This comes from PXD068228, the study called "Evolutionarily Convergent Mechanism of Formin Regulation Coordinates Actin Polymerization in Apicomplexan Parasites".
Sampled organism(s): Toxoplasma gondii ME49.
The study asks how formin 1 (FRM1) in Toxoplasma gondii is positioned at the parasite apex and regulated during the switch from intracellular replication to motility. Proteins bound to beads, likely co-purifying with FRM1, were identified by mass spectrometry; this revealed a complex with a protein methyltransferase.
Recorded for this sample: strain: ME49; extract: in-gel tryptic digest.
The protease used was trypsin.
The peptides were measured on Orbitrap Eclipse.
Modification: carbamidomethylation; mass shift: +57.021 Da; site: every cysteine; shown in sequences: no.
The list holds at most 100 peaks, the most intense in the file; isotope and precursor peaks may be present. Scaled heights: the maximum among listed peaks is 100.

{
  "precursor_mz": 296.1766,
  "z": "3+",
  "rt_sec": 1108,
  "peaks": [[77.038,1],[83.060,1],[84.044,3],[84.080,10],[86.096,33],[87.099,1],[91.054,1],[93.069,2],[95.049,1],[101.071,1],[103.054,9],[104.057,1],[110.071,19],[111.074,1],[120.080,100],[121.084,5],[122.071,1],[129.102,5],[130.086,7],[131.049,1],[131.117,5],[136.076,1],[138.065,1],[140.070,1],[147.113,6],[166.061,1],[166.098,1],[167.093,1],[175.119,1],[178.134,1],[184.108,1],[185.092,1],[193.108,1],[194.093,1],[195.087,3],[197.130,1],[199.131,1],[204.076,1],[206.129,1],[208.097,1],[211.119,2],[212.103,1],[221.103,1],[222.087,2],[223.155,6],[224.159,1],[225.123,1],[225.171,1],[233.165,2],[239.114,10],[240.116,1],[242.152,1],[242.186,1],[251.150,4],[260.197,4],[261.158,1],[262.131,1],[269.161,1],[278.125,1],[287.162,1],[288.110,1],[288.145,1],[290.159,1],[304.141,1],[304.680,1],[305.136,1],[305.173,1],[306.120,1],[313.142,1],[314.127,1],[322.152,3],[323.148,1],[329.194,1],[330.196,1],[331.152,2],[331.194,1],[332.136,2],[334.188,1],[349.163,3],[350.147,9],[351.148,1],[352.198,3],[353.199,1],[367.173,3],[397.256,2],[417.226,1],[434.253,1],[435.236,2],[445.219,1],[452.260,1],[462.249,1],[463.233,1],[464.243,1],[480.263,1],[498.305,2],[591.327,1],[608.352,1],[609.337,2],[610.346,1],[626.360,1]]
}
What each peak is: 147.113: y1 +K; 260.197: y2 +I; 397.256: y3 +H; 199.131: y3^2; 498.305: y4 +T; 626.360: y5 +Q; 261.158: b2 +FL; 129.102: y1-H2O; 130.086: y1-NH3; 242.186: y2-H2O; 608.352: y5-H2O; 609.337: y5-NH3; 304.680: y5-H2O^2; 305.173: y5-NH3^2; 233.165: a2; 211.119: internal TH-CO; 221.103: internal TH-H2O; 223.155: internal HI-CO; 239.114: internal TH; 242.152: internal LQ; 251.150: internal HI; 334.188: internal THI-H2O; 349.163: internal QTH-H2O; 352.198: internal THI; 367.173: internal QTH; 84.044: imm(Q-NH3); 84.080: imm(K-NH3); 86.096: imm(L/I); 101.071: imm(Q); 110.071: imm(H); 120.080: imm(F); 87.099: imm(L/I)+i; 111.074: imm(H)+i; 121.084: imm(F)+i; 224.159: internal HI-CO+i; 240.116: internal TH+i; 353.199: internal THI+i; 610.346: y5-NH3+i
Best hit: FLQTHIK
Confidence: near certain, 99%
Not ruled out: none found
Theoretical neutral mass: 885.5072 Da
Precursor error: +0.8 ppm
Protein: Large ribosomal subunit protein eL22 (TGRH88_031200, A0A7J6K8Z6)